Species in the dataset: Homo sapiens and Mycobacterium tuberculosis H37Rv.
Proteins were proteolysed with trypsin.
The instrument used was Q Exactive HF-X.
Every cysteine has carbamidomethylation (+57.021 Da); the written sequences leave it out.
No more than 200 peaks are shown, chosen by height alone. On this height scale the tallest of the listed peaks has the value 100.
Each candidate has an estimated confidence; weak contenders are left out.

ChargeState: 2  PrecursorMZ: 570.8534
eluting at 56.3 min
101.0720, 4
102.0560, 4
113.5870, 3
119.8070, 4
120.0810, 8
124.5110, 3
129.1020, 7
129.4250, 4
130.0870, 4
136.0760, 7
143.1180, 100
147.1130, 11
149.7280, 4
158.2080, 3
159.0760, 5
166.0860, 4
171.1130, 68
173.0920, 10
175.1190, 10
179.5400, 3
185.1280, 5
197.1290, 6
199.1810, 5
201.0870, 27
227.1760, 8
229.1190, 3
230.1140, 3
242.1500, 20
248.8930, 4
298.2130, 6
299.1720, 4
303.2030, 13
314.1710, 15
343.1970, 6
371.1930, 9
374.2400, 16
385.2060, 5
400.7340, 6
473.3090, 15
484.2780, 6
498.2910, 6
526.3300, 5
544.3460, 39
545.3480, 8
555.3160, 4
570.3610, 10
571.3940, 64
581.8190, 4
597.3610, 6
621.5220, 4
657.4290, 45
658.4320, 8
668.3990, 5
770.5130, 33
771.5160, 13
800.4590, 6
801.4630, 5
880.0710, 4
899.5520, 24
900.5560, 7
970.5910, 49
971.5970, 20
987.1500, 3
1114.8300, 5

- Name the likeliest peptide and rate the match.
  AVAELLAVAGVK
How sure: 99%
Other candidates: none found

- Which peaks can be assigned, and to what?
  immonium E (102.0560); y1-H2O (129.1020); y1-NH3 (130.0870); a2 (143.1180); y1 (147.1130); b2 (171.1130); AE-CO internal (173.0920); LA internal (185.1280); LL-CO internal (199.1810); AE internal (201.0870); LL internal (227.1760); b3 (242.1500); LLA internal (298.2130); AVAG internal (299.1720); y3 (303.2030); AEL internal (314.1710); a4 (343.1970); b4 (371.1930); y4 (374.2400); y5 (473.3090); b5 (484.2780); y11-H2O^2 (526.3300); y6 (544.3460); y6 isotope (545.3480); b6 (597.3610); y7 (657.4290); y7 isotope (658.4320); b7 (668.3990); y8 (770.5130); y8 isotope (771.5160); y9 (899.5520); y9 isotope (900.5560); y10 (970.5910); y10 isotope (971.5970)

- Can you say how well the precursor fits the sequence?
  Error +0.7 ppm vs. calculated m/z 570.8530.

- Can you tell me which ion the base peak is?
  m/z 143.1180: a2, the first 2 residues (AV), charge 1+, minus CO.